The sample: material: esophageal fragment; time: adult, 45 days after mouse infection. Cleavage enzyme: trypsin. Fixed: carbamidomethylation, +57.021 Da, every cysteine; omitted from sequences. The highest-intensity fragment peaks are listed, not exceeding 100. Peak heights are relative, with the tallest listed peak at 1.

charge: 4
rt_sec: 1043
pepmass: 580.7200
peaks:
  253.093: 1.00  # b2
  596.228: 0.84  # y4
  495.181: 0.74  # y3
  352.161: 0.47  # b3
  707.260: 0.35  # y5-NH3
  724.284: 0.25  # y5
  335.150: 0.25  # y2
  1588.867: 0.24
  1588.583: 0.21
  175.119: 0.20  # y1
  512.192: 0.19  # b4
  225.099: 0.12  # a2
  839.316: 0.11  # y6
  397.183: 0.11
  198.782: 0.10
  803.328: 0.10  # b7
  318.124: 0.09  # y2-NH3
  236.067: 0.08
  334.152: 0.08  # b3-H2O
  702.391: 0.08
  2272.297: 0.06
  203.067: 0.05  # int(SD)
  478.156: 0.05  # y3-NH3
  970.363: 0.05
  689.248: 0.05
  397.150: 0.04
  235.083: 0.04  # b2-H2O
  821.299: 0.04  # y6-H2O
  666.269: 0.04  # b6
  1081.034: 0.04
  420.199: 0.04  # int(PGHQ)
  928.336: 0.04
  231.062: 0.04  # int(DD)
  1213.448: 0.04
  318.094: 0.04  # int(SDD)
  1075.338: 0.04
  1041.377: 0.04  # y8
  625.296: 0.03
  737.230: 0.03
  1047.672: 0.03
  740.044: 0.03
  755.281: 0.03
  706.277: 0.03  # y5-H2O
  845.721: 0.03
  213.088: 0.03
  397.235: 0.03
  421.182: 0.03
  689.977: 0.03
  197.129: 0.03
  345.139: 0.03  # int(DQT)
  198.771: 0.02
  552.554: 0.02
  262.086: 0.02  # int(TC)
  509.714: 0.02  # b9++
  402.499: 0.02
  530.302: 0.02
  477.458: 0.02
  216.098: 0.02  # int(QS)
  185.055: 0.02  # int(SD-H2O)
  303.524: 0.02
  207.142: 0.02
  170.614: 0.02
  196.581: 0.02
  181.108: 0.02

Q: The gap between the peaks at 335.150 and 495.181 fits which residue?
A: With a residue mass of 160.031, cysteine (C) with carbamidomethylation matches the gap of 160.031.

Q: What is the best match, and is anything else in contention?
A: DHVCPGHQSTCSDDQTCCR
Reliability: confident, 99%